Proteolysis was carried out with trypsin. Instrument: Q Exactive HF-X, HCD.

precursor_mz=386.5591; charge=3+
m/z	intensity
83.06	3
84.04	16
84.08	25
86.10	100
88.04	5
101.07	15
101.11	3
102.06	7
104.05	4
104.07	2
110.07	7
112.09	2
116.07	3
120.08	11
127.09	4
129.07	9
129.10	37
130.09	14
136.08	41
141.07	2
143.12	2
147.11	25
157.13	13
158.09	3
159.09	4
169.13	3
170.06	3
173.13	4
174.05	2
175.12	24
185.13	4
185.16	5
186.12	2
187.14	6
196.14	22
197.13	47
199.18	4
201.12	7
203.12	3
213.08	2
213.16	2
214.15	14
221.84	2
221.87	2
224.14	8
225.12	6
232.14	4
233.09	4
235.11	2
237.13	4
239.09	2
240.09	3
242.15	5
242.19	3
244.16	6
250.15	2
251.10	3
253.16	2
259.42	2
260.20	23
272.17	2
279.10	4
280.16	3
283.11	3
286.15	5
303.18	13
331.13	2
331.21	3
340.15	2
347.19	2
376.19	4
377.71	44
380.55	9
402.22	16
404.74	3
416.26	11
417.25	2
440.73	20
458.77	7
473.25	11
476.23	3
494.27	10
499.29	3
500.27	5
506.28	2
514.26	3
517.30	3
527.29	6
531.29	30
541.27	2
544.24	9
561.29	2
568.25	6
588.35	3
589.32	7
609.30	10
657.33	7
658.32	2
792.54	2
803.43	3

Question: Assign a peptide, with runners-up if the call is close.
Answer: QLLSQGRDLK 99%

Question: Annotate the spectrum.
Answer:
ion	m/z
y1	147.11
y2	260.20
y5	588.35
y7	803.43
y7++	402.22
y8++	458.77
b2	242.15
b9++	506.28
y1-H2O	129.10
y1-NH3	130.09
y2-H2O	242.19
b2-H2O	224.14
b2-NH3	225.12
b8-H2O++	440.73
a1	101.07
a2	214.15
p-H2O+++	380.55
imm Q-NH3	84.04
imm K-NH3	84.08
imm L/I	86.10
imm D	88.04
imm K	101.11
imm R-NH3	112.09

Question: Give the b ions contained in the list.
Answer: b2 and b9.

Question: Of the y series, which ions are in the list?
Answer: y1, y2, y5, y7 and y8.

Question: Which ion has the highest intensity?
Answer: At m/z 86.10: imm L/I, corresponding to the immonium ion of leucine or isoleucine.

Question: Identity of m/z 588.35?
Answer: At m/z 588.35: y5, corresponding to the last 5 residues (GRDLK), charge 1+.